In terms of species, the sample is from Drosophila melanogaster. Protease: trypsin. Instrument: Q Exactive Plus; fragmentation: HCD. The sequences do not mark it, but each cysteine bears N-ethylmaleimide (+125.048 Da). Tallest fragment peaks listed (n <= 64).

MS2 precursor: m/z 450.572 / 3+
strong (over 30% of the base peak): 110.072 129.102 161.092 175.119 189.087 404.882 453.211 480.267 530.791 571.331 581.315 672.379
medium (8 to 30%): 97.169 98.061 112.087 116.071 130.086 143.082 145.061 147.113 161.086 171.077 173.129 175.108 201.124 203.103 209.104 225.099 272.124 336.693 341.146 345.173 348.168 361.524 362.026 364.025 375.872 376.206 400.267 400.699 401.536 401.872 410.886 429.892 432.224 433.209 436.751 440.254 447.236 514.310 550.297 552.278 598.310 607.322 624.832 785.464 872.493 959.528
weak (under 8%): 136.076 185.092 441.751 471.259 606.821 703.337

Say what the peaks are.
  147.113 y1+
  400.267 y3+
  514.310 y4+
  571.331 y5+
  672.379 y6+
  336.693 y6++
  785.464 y7+
  872.493 y8+
  436.751 y8++
  959.528 y9+
  480.267 y9++
  530.791 y10++
  581.315 y11++
  624.832 y12++
  189.087 b2+
  129.102 y1-H2O+
  130.086 y1-NH3+
  471.259 y9-H2O++
  171.077 b2-H2O+
  272.124 b3-H2O+
  161.092 a2+
  173.129 int(SL-CO)
  175.108 int(TT-CO)
  185.092 int(TT-H2O)
  201.124 int(SL)
  203.103 int(TT)
  112.087 Imm-R-NH3

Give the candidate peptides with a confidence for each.
* TSTTSSLTGNPRK, 0.99

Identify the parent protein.
205 kDa microtubule-associated protein (Map205, P23226), residues 861 to 873.

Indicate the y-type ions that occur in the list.
y1, y3, y4, y5, y6, y7, y8, y9, y10, y11 and y12.

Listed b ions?
b2.